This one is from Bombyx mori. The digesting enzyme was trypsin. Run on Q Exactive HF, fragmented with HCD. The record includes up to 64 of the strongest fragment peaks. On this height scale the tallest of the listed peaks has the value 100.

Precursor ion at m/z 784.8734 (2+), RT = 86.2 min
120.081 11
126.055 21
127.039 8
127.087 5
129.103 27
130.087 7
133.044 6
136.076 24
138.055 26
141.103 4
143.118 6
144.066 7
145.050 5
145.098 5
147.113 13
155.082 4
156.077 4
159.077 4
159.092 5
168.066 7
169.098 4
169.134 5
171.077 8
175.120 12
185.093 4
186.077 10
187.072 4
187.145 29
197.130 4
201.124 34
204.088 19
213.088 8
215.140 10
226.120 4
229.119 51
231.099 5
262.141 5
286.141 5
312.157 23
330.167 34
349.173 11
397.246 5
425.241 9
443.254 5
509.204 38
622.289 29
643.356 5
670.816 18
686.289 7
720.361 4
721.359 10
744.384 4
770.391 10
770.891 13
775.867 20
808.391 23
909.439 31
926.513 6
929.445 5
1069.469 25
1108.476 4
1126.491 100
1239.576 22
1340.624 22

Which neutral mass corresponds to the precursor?
1567.732 Da, from (m/z − 1.00728) × 2.

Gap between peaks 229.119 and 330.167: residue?
For a gap of 101.048, the match is threonine (T), with residue mass 101.048.

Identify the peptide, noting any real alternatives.
VETLGC[Carbamidomethyl]TSVIC[Carbamidomethyl]SDK (confident)

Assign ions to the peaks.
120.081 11 ?
126.055 21 ?
127.039 8 ?
127.087 5 ?
129.103 27 y1-H2O
130.087 7 y1-NH3
133.044 6 immonium C(cam)
136.076 24 ?
138.055 26 ?
141.103 4 ?
143.118 6 ?
144.066 7 ?
145.050 5 ?
145.098 5 ?
147.113 13 y1
155.082 4 ?
156.077 4 ?
159.077 4 ?
159.092 5 ?
168.066 7 ?
169.098 4 ?
169.134 5 ?
171.077 8 ?
175.120 12 ?
185.093 4 ?
186.077 10 ?
187.072 4 ?
187.145 29 int. TL-CO
197.130 4 int. TL-H2O
201.124 34 a2
204.088 19 ?
213.088 8 int. ET-H2O
215.140 10 int. TL
226.120 4 ?
229.119 51 b2
231.099 5 int. ET
262.141 5 y2
286.141 5 ?
312.157 23 b3-H2O
330.167 34 b3
349.173 11 y3
397.246 5 ?
425.241 9 b4-H2O
443.254 5 b4
509.204 38 y4
622.289 29 y5
643.356 5 ?
670.816 18 y12(2+)
686.289 7 ?
720.361 4 ?
721.359 10 y6
744.384 4 ?
770.391 10 ?
770.891 13 ?
775.867 20 prec-H2O(2+)
808.391 23 y7
909.439 31 y8
926.513 6 ?
929.445 5 b9-H2O
1069.469 25 y9
1108.476 4 y10-H2O
1126.491 100 y10
1239.576 22 y11
1340.624 22 y12

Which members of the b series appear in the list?
b2, b3 and b4.

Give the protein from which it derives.
Calcium-transporting ATPase (100302733, C7AQP4), residues 339 to 352.

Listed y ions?
y1, y2, y3, y4, y5, y6, y7, y8, y9, y10, y11 and y12.

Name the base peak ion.
Ion: y10. m/z: 1126.491. Corresponds to the last 10 residues (GCTSVICSDK), charge 1+.